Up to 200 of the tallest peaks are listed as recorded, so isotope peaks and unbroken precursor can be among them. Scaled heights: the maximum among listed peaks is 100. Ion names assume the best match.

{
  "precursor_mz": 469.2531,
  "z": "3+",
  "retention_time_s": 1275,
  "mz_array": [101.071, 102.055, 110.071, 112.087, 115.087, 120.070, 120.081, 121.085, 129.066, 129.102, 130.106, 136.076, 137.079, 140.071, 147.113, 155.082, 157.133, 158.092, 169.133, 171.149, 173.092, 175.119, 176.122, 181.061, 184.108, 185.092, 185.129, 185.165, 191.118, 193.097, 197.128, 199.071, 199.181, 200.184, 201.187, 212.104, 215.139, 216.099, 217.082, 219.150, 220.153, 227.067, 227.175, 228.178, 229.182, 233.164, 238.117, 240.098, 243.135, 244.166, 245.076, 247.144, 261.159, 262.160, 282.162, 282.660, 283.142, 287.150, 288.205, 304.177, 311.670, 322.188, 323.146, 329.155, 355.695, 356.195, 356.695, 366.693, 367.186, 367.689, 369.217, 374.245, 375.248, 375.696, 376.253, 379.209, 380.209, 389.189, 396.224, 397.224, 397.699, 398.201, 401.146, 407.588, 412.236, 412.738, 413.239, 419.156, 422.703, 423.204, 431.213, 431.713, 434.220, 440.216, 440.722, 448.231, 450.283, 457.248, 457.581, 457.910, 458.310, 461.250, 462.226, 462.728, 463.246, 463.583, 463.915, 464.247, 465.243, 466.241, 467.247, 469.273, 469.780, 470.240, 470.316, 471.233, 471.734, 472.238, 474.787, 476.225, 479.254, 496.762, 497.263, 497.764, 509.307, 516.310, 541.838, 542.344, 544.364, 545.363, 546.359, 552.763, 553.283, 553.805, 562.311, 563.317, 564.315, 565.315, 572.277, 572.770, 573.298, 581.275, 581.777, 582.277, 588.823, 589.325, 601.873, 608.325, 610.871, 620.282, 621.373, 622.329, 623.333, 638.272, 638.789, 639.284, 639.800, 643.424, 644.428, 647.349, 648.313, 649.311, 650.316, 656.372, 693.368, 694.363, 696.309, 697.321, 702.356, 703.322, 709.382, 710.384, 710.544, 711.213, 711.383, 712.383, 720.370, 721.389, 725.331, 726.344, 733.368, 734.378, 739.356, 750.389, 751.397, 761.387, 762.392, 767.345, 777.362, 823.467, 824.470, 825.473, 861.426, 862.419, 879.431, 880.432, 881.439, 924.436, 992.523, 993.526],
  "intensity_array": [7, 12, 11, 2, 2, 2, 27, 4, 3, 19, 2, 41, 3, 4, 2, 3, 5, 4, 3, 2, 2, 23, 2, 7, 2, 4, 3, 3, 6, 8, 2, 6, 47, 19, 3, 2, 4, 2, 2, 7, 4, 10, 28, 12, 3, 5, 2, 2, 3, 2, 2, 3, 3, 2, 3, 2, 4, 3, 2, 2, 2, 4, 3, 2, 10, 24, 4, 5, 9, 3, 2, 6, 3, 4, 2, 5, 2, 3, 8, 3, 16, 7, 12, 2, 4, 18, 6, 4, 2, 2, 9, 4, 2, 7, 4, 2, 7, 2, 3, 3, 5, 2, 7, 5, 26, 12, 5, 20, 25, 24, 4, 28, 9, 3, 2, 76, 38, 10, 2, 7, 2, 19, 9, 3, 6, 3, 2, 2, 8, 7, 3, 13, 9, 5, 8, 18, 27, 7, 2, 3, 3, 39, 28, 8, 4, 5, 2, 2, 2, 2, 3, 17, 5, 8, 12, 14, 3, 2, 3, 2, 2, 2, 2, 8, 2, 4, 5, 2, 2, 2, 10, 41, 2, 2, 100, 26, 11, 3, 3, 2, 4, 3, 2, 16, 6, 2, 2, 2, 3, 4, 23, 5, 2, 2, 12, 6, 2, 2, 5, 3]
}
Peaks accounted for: 101.07 a1+, 102.06 imm E, 112.09 imm R-NH3, 120.08 imm F, 121.09 imm F isotope, 158.09 y1-NH3+, 175.12 y1+, 176.12 y1+ isotope, 212.10 b2-H2O+, 283.14 b3-H2O+, 304.18 y2-H2O+, 311.67 y5++, 322.19 y2+, 366.69 y6-H2O++, 367.19 y6-NH3++, 367.69 y6-NH3++ isotope, 375.70 y6++, 396.22 b4-H2O+, 397.22 b4-H2O+ isotope, 431.21 y7-H2O++, 431.71 y7-H2O++ isotope, 440.22 y7++, 450.28 y3+, 463.25 precursor-H2O+++, 463.58 precursor-H2O+++ isotope, 463.92 precursor-H2O+++ 2nd isotope, 496.76 y8++, 497.26 y8++ isotope, 497.76 y8++ 2nd isotope, 509.31 b5-H2O+, 588.82 y10++, 589.33 y10++ isotope, 622.33 y5+, 623.33 y5+ isotope, 733.37 y6-NH3+, 734.38 y6-NH3+ isotope, 750.39 y6+, 751.40 y6+ isotope, 861.43 y7-H2O+, 879.43 y7+, 880.43 y7+ isotope, 881.44 y7+ 2nd isotope, 992.52 y8+, 993.53 y8+ isotope
Match: QTALLEQGDKFR
Match confidence: secure, 99%
Formula: C61H100N18O20
Calculated monoisotopic mass: 1404.7361 Da
Matched intensity: 20%
Cleavages seen: 8 of 11
Organism: Akkermansia muciniphila
Precursor neutral mass: 1404.737 Da
Stretches of unproven order: Q1-T2, A3-L4, G8-D9

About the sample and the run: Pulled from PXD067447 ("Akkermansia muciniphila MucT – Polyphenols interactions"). The specimen is from Akkermansia muciniphila ATCC BAA-835. Enzyme used for proteolysis: trypsin. Fragment spectra were generated by HCD and measured on Orbitrap Exploris 480.